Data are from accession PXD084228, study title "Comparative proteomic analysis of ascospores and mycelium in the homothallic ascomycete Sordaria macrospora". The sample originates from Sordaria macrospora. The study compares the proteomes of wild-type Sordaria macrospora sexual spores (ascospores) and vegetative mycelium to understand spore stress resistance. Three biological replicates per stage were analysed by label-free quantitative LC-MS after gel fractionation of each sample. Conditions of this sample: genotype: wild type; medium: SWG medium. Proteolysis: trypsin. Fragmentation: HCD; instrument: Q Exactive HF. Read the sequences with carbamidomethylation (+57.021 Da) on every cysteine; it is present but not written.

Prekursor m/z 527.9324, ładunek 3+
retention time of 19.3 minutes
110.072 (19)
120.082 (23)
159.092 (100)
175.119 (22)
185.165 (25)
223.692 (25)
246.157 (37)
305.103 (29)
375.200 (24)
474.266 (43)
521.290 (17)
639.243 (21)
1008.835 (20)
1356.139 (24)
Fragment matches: 110.072 is imm(H), 159.092 is imm(W), 175.119 is y1, 185.165 is a2, 246.157 is y2, 375.200 is y3, 474.266 is y4
Best match: IVQHSNGDAWVEAR
Posterior probability: 0.90
Next best: -
Mods: none; Calculated mass: 1580.7696 Da; Intensity explained: 63%; Bond coverage: 4 of 13; Source protein: Iron-sulfur cluster biogenesis chaperone, mitochondrial (SMACR_03781, A0A8S8ZHR6); Position in protein: 136-149; Protein's organism: Sordaria macrospora; Measured neutral mass: 1580.775 Da